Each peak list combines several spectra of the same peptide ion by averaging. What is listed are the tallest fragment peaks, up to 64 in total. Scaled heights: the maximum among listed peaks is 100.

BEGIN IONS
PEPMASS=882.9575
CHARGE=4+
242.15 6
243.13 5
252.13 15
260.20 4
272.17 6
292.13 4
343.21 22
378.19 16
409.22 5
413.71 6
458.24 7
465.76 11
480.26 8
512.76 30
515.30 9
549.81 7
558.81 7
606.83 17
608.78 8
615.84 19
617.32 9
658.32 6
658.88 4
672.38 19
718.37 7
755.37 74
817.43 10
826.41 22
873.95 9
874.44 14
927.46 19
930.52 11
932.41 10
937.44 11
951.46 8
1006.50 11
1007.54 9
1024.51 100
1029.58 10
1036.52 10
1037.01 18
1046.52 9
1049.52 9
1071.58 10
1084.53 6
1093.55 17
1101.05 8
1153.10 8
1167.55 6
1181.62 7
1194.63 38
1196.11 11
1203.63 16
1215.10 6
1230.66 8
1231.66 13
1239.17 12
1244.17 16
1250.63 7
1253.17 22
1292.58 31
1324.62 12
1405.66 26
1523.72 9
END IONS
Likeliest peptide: AVTAHHTVLVSNIIGVERN(deam)EYTVPTAPAEDAPR
P(correct): 99%
Molecular formula: C154H246N44O51
Explained peaks: 1024.51 -> y10+, 755.37 -> y7+, 1194.63 -> b22-H2O++, 512.76 -> y10++, 826.41 -> y8+, 1253.17 -> b23++, 615.84 -> b12++, 672.38 -> b13++, 927.46 -> y9+, 1037.01 -> y19++, 606.83 -> b12-H2O++, 1093.55 -> y20++, 1203.63 -> b22++, 378.19 -> y7++, 1244.17 -> b23-H2O++, 465.76 -> b9++, 930.52 -> b9+, 1006.50 -> y10-H2O+, 1029.58 -> b10+, 817.43 -> b8+, 1071.58 -> b20++, 515.30 -> b10++, 617.32 -> b6+, 1153.10 -> b21++, 1230.66 -> b12+, 480.26 -> b5+, 718.37 -> b7+, 549.81 -> b11-H2O++, 458.24 -> y4+, 1250.63 -> y23++, 558.81 -> b11++, 413.71 -> y8++, 658.32 -> y6+, 1084.53 -> y20-H2O++, 409.22 -> b8++

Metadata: The sample was obtained from Escherichia coli. The data were collected using HCD fragmentation.